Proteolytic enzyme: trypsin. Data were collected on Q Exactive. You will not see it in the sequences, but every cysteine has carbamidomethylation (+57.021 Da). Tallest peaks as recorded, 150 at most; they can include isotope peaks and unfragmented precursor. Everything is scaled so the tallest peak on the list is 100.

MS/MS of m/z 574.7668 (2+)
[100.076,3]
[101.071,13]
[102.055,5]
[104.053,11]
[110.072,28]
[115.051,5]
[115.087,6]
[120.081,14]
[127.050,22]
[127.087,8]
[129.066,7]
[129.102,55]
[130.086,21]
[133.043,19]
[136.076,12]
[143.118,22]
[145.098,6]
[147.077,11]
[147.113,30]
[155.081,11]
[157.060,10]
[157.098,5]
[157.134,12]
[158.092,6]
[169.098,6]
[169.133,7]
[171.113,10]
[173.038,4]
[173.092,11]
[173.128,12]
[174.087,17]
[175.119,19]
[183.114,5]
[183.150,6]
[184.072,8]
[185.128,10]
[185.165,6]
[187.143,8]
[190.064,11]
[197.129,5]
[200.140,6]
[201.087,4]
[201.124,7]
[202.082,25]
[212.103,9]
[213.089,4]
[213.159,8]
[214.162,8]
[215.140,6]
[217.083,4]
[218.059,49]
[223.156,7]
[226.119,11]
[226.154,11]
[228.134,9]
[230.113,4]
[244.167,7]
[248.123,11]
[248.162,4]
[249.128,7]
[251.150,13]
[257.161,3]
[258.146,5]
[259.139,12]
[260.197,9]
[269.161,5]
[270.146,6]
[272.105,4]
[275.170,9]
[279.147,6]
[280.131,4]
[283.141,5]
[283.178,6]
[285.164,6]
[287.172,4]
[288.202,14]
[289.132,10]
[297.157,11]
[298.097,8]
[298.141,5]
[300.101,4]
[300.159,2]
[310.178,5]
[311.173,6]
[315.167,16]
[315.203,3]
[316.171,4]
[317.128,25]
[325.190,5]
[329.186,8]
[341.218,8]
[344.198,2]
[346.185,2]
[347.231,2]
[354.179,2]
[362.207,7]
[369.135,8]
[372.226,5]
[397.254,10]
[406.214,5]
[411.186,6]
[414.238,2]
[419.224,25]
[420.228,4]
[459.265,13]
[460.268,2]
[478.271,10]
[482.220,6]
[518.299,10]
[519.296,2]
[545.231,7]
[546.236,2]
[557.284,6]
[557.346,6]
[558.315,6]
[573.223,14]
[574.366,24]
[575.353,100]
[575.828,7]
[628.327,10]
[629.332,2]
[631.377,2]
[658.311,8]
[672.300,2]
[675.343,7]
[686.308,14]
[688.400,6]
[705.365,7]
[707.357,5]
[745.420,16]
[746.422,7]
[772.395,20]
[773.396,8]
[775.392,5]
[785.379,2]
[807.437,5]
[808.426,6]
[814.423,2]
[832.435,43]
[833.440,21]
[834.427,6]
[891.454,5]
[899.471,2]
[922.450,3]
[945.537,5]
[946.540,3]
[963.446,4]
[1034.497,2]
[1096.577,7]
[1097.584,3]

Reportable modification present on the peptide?
No modification to report.

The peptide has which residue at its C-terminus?
K (lysine).

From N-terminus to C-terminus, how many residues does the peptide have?
It contains 10 residues.

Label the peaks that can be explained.
110.072 [immonium H], 120.081 [immonium F], 129.102 [y1-H2O], 130.086 [y1-NH3], 133.043 [a1], 147.113 [y1], 190.064 [a2], 218.059 [b2], 260.197 [y2], 289.132 [a3], 317.128 [b3], 369.135 [internal ACH], 397.254 [y3], 482.220 [internal ACHI], 557.284 [y4], 628.327 [y5], 629.332 [y5 isotope], 775.392 [y6]

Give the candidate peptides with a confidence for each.
1) CGVGFACHIK	0.99

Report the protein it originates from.
Glutamate synthase [NADH] (en(am)-2, V5IN94), residues 54 to 63.

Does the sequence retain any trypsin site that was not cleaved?
None present.

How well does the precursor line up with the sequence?
The computed m/z is 574.7706; the error is therefore -6.6 ppm.

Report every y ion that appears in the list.
y1, y2, y3, y4, y5 and y6.